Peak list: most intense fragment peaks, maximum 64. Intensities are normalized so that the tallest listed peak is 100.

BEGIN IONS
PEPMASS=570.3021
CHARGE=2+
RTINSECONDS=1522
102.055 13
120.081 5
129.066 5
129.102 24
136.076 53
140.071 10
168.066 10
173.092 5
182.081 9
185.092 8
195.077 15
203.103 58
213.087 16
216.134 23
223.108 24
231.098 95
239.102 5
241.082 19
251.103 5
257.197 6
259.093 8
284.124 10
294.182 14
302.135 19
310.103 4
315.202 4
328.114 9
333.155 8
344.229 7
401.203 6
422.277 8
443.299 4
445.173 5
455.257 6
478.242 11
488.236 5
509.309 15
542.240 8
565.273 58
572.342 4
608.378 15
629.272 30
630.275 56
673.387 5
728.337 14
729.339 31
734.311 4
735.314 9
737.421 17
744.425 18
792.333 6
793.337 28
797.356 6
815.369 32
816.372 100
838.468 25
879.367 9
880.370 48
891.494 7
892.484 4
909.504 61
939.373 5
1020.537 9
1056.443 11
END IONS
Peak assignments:
102.055 imm E
120.081 imm F
203.103 a2
213.087 b2-H2O
231.098 b2
284.124 b3-H2O
294.182 y2
302.135 b3
315.202 int. VSK
344.229 int. SKK
401.203 int. ATEV
422.277 y3
443.299 int. VSKK
455.257 y8++
509.309 y4
608.378 y5
737.421 y6
838.468 y7
891.494 y8-H2O
892.484 y8-NH3
909.504 y8
1020.537 y9-H2O
Interpretation: TEATEVSKKF
Certainty: 99%
Other contenders: nothing close
Intensity explained: 36% | Backbone bonds with an ion: 7 of 9 | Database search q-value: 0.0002 | Source protein: Diacylglycerol O-acyltransferase 2 (DGAT2, Q96PD7) | Protein positions: 176-185 | Precursor neutral mass: 1138.590 Da | Stretches of unproven order: T1-E2, K9-F10
Likely co-fragmented peptide: EESYSRM[Oxidation]GY/2 at m/z 569.23, with y1 182.081, y2 239.102, b2 259.093, y4 542.240, y5 629.272, y6 792.333, y7 879.367

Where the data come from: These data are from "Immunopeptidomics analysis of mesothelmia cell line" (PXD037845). Taxonomy: Homo sapiens. Note that the peptides were measured with no protease digestion. Recorded on Orbitrap Fusion.